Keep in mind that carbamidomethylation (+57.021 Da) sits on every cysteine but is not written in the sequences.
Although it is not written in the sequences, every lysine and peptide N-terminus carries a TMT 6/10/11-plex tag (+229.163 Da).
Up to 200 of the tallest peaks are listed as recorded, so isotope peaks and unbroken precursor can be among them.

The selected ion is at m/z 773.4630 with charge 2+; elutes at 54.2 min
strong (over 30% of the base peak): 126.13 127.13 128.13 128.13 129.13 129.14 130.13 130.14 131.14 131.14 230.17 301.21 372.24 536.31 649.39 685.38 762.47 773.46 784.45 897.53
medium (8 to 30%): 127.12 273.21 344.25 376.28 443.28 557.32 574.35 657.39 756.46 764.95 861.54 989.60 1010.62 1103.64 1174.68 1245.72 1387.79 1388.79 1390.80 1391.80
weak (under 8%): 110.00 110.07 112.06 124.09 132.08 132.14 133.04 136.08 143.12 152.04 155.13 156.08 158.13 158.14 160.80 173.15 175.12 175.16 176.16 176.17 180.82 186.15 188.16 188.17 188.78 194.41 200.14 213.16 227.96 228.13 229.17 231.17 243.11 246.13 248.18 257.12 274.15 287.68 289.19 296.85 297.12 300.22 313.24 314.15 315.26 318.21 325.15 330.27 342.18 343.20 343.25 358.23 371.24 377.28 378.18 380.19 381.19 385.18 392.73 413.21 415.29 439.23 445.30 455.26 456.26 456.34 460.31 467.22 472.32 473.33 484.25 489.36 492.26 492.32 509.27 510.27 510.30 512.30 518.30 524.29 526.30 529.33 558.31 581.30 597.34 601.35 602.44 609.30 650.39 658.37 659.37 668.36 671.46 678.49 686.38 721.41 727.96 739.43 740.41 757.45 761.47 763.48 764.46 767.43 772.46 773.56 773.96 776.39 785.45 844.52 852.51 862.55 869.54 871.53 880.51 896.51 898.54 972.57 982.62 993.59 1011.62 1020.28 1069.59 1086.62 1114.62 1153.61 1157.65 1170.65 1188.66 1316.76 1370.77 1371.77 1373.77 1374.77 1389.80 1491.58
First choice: AAANQVIICK - 0.99
Mods: only the fixed ones | Chemical formula: C62[13C]8H122N16[15N]2O18S | Explained intensity: 85% | Bond coverage: 9 of 9 | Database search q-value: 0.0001 | Taxon: Drosophila melanogaster | Measured neutral mass: 1544.911 Da | Order taken from the database: none
Ions assigned: 376.28 is y1 +K, 536.31 is y2 +C, 649.39 is y3 +I, 762.47 is y4 +I, 861.54 is y5 +V, 989.60 is y6 +Q, 1103.64 is y7 +N, 1174.68 is y8 +A, 1245.72 is y9 +A, 301.21 is b1 +A, 372.24 is b2 +A, 443.28 is b3 +A, 557.32 is b4 +N, 685.38 is b5 +Q, 784.45 is b6 +V, 897.53 is b7 +I, 1010.62 is b8 +I, 1170.65 is b9 +C, 518.30 is y2-H2O, 844.52 is y5-NH3, 972.57 is y6-NH3, 1086.62 is y7-NH3, 1157.65 is y8-NH3, 668.36 is b5-NH3, 767.43 is b6-NH3, 880.51 is b7-NH3, 993.59 is b8-NH3, 273.21 is a1, 344.25 is a2, 415.29 is a3, 529.33 is a4, 657.39 is a5, 756.46 is a6, 869.54 is a7, 982.62 is a8, 764.46 is prec-H2O^2, 764.95 is prec-NH3^2, 773.46 is prec^2, 200.14 is internal QV-CO, 213.16 is internal VI, 228.13 is internal QV, 243.11 is internal NQ, 257.12 is internal AAN, 314.15 is internal ANQ, 342.18 is internal NQV, 385.18 is internal AANQ, 413.21 is internal ANQV, 455.26 is internal NQVI, 133.04 is Imm-C(cam), 230.17 is whole tag, 126.13 is reporter, 127.12 is reporter, 127.13 is reporter, 128.13 is reporter, 128.13 is reporter, 129.13 is reporter, 129.14 is reporter, 130.13 is reporter, 130.14 is reporter, 131.14 is reporter, 131.14 is reporter, 132.14 is reporter isotope, 231.17 is whole tag isotope, 377.28 is y1 isotope, 650.39 is y3 isotope, 686.38 is b5 isotope, 763.48 is y4 isotope, 773.96 is prec^2 isotope, 785.45 is b6 isotope, 898.54 is b7 isotope, 1011.62 is b8 isotope

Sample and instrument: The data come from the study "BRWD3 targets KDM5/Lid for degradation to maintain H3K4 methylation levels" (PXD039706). This sample is of Drosophila melanogaster origin. Conditions of this sample: material: embryos; time: 18-24 h after egg laying; extract: anti-HA immunoprecipitation; mixed conditions: BRWD3-HA IP and Oregon-R control IP, 3 replicates each. Digestion of the proteins employed trypsin. MS instrument: Orbitrap Fusion | fragmentation: HCD.